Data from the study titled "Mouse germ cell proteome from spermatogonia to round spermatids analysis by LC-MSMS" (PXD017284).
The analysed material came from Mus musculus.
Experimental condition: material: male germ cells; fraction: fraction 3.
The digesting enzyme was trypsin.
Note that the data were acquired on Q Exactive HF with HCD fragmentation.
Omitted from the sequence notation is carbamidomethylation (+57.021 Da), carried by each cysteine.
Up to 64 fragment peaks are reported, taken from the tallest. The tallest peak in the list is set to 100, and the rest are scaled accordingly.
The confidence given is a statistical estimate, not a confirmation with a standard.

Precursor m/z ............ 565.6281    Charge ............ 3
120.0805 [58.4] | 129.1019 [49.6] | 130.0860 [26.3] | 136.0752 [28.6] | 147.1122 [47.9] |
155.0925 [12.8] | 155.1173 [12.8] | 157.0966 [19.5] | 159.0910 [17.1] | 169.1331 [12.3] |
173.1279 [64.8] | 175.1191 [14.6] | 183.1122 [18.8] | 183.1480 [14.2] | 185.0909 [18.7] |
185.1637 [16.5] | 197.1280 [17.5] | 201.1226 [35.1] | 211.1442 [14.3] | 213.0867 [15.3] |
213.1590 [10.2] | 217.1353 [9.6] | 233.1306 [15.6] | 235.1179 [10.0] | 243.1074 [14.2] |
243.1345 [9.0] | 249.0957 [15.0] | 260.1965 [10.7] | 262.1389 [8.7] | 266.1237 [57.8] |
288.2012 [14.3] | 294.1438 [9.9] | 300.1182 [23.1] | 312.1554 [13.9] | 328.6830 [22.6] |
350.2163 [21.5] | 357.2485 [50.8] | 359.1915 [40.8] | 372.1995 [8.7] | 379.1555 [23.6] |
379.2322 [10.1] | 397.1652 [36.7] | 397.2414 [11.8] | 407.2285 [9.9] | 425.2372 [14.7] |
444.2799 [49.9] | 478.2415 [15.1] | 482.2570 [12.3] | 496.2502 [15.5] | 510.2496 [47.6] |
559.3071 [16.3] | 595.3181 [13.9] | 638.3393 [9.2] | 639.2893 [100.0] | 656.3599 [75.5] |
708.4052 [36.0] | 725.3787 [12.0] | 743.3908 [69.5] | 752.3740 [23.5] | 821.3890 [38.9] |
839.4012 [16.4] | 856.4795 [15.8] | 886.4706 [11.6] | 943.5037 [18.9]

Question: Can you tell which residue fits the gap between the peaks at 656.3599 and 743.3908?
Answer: A difference of 87.0309 is observed; it matches serine (S), residue mass 87.0320.

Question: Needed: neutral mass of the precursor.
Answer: It is 1693.862 Da, since (m/z − 1.00728) × 3 gives that value.

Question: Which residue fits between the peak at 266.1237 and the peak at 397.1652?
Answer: A gap of 131.0415 fits methionine (M), residue mass 131.0405.

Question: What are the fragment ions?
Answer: 147.1122 is y1, 260.1965 is y2, 357.2485 is y3, 444.2799 is y4, 559.3071 is y5, 656.3599 is y6, 328.6830 is y6^2, 743.3908 is y7, 372.1995 is y7^2, 856.4795 is y8, 943.5037 is y9, 266.1237 is b2, 397.1652 is b3, 510.2496 is b4, 639.2893 is b5, 752.3740 is b6, 839.4012 is b7, 129.1019 is y1-H2O, 130.0860 is y1-NH3, 725.3787 is y7-H2O, 249.0957 is b2-NH3, 379.1555 is b3-H2O, 821.3890 is b7-H2O, 157.0966 is int(SP-CO), 173.1279 is int(IS-CO), 183.1122 is int(IS-H2O), 183.1480 is int(PL-CO), 185.0909 is int(SP), 201.1226 is int(IS), 211.1442 is int(PL), 213.0867 is int(PD), 243.1345 is int(LE), 300.1182 is int(SPD)

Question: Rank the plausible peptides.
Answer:
  HQMLEISLSPDSPLK 0.99

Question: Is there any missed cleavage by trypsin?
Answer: No.

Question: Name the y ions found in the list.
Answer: y1, y2, y3, y4, y5, y6, y7, y8 and y9.

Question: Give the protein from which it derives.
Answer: NFATC2-interacting protein (Nfatc2ip, O09130), residues 351 to 365.